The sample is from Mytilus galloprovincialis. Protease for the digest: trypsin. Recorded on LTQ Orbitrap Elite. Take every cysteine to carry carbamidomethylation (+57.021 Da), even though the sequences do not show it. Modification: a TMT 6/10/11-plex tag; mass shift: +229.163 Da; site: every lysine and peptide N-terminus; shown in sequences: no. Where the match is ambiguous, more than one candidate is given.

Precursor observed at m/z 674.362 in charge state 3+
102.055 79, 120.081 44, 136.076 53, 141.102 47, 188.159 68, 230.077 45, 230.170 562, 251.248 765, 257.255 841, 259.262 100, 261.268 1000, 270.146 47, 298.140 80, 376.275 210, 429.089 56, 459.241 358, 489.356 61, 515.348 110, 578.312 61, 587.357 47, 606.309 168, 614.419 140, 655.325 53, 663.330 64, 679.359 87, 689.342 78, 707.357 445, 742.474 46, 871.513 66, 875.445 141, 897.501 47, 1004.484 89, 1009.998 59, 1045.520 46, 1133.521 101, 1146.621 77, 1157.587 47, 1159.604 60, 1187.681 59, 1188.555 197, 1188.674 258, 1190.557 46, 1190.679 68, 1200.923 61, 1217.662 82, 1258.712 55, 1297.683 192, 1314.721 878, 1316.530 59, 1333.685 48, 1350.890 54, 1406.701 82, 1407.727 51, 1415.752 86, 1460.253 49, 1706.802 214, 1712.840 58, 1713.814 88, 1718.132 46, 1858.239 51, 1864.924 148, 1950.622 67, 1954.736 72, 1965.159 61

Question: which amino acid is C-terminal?
Lysine, i.e. K.

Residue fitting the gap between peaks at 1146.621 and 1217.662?
The interval measures 71.041 and matches alanine (A), residue mass 71.037.

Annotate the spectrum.
y1 (376.275); y7 (1146.621); y8 (1217.662); y9 (1314.721); y10 (1415.752); b2 (459.241); b3 (606.309); b4 (707.357); b6 (875.445); b7 (1004.484); b8 (1133.521); y2-NH3 (515.348); y3-NH3 (614.419); y4-NH3 (742.474); y5-NH3 (871.513); y9-NH3 (1297.683); b4-H2O (689.342); a3 (578.312); a4 (679.359); int. TPA (270.146); int. PAE (298.140); imm. E (102.055); imm. F (120.081); whole tag (230.170)

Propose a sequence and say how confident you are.
NDFTPAEEEQVRK (confidence 99%)

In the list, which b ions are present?
b2, b3, b4, b6, b7 and b8.

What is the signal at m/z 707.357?
m/z 707.357 is identified as b4, representing the first 4 residues (NDFT), charge 1+.